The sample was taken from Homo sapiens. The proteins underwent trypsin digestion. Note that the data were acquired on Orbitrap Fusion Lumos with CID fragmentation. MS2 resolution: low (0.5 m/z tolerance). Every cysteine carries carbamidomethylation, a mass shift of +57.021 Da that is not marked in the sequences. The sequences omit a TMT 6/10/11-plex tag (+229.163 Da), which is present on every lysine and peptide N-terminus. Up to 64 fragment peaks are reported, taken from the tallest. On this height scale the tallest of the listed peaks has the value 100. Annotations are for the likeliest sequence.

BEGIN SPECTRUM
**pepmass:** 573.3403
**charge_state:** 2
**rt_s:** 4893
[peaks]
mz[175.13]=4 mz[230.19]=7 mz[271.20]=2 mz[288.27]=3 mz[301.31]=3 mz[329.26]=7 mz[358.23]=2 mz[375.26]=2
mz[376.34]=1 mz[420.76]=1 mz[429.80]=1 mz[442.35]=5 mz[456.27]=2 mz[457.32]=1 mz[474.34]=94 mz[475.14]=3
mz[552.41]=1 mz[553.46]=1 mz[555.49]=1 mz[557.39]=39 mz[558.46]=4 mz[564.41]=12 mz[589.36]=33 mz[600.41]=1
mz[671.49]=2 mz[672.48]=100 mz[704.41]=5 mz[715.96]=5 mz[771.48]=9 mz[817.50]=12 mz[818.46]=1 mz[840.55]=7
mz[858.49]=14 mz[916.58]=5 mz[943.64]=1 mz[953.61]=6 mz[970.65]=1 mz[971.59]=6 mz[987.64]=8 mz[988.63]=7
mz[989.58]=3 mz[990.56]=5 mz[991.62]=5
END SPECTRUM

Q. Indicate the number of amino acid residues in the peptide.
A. Residue count: 8.

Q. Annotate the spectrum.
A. y(1) +R at 175.13, y(2) +I at 288.27, y(3) +S at 375.26, y(4) +V at 474.34, y(5) +D at 589.36, y(6) +D at 704.41, y(7) +L at 817.50, b(1) +V at 329.26, b(2) +L at 442.35, b(3) +D at 557.39, b(4) +D at 672.48, b(5) +V at 771.48, b(6) +S at 858.49, b(7) +I at 971.59, y(2)-NH3 at 271.20, y(4)-H2O at 456.27, b(6)-H2O at 840.55, b(7)-H2O at 953.61, a(1) at 301.31, p-H2O(2+) at 564.41, y(4) isotope at 475.14, b(3) isotope at 558.46, y(7) isotope at 818.46

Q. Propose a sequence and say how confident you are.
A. VLDDVSIR, 99%

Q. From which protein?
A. Nucleosome-remodeling factor subunit BPTF (BPTF, Q12830), residues 1292 to 1299.

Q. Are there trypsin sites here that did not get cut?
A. None present.

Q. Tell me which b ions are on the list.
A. b1, b2, b3, b4, b5, b6 and b7.